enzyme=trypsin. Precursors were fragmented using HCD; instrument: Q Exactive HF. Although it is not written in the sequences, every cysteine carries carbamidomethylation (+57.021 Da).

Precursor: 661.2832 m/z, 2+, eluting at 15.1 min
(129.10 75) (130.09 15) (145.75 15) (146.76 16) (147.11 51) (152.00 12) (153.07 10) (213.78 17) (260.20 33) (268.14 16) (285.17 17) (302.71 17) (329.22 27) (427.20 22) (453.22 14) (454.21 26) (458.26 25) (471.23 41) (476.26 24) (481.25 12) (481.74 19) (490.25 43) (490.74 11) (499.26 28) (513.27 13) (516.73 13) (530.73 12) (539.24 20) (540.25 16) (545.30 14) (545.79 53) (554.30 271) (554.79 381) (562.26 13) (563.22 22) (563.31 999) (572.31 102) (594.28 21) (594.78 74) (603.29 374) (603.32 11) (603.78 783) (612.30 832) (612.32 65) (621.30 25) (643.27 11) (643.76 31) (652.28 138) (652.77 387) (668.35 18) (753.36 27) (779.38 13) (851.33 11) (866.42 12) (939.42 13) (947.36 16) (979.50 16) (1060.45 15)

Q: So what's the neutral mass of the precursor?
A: The value is 1320.552 Da, the product of (m/z − 1.00728) and 2.

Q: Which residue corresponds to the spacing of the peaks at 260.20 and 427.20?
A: They sit 167.00 apart, and that matches serine (S) with phosphorylation (residue mass 167.00).

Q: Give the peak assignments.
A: y1 147.11, y2 260.20, y3 427.20, y6 851.33, b2 285.17, b4 471.23, y1-18 129.10, y1-17 130.09, y3-98 329.22, y4-98 458.26, y6-98 753.36, y8-98 939.42, b2-17 268.14, b4-18 453.22, b4-17 454.21, b5-98 540.25, b6-98 668.35, b9-98^2+ 539.24, parent-98^2+ 612.30, parent-18^2+ 652.28, parent-17^2+ 652.77

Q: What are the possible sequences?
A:
#1 QRADS[+79.9663]KES[+79.9663]LK (confidence 99%)

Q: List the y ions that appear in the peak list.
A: y1, y2, y3 and y6.

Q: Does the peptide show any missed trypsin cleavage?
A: n = 2; after R2 and K6.